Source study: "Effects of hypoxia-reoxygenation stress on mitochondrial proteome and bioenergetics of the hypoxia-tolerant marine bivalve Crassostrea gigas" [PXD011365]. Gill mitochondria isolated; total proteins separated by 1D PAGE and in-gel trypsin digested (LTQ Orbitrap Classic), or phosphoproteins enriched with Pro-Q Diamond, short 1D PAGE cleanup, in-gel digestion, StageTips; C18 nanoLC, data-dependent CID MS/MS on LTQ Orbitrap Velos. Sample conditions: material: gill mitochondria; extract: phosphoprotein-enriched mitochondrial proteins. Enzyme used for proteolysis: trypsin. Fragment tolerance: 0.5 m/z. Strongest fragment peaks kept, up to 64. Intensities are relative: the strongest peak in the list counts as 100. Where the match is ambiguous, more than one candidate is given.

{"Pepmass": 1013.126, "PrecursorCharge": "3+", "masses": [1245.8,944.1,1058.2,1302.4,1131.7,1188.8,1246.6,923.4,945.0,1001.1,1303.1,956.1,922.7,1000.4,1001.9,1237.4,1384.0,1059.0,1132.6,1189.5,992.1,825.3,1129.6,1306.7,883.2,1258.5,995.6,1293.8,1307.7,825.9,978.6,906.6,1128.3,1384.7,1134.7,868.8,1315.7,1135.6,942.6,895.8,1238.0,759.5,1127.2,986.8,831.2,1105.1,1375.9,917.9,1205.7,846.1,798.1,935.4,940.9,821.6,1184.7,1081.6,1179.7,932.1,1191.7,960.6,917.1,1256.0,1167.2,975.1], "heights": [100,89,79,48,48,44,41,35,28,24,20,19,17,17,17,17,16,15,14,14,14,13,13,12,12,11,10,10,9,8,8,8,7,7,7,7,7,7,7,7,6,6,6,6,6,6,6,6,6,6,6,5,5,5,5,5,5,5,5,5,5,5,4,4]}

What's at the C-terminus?
K = lysine.

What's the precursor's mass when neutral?
3036.356 Da [(m/z − 1.00728) × 3].

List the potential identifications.
ATVYLNNFDLPQGSTMEVTHDYSC[Carbamidomethyl]FK (99%)

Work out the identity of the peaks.
923.4: b8; 944.1: y16²⁺; 956.1: y24³⁺ or y7; 1000.4: y17²⁺; 1058.2: y18²⁺; 1131.7: y19²⁺; 1188.8: y20²⁺; 1245.8: y21²⁺; 1302.4: y22²⁺; 1384.0: y23²⁺